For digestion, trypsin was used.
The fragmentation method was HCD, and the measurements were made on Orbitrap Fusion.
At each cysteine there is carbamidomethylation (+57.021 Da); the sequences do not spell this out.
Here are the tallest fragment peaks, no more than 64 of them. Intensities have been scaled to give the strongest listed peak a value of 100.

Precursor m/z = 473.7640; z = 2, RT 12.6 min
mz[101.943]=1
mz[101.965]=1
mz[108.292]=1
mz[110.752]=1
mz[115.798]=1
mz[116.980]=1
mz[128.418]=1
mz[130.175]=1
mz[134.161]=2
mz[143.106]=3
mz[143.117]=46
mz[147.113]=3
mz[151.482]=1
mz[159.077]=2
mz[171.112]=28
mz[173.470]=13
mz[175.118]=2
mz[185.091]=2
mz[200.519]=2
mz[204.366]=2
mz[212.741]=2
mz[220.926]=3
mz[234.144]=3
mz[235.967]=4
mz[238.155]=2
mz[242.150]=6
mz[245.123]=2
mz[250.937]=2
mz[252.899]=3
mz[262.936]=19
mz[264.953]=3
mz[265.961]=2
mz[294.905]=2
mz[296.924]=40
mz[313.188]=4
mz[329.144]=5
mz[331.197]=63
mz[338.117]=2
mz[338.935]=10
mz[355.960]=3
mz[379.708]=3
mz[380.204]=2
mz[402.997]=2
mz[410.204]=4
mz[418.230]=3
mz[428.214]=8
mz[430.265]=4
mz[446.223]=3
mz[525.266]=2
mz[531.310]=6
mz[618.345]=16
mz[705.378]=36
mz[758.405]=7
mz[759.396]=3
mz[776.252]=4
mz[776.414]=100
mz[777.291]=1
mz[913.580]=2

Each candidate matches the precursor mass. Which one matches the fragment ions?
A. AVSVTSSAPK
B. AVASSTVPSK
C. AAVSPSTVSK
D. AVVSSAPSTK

B = AVASSTVPSK.

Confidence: very high
Fragment annotation: 143.117 (a2+) | 147.113 (y1+) | 159.077 (internal-AS) | 171.112 (b2+) | 185.091 (internal-PS) | 234.144 (y2+) | 242.150 (b3+) | 313.188 (y3-H2O+) | 331.197 (y3+) | 379.708 (y8-H2O++) | 430.265 (y4+) | 531.310 (y5+) | 618.345 (y6+) | 705.378 (y7+) | 758.405 (y8-H2O+) | 776.414 (y8+)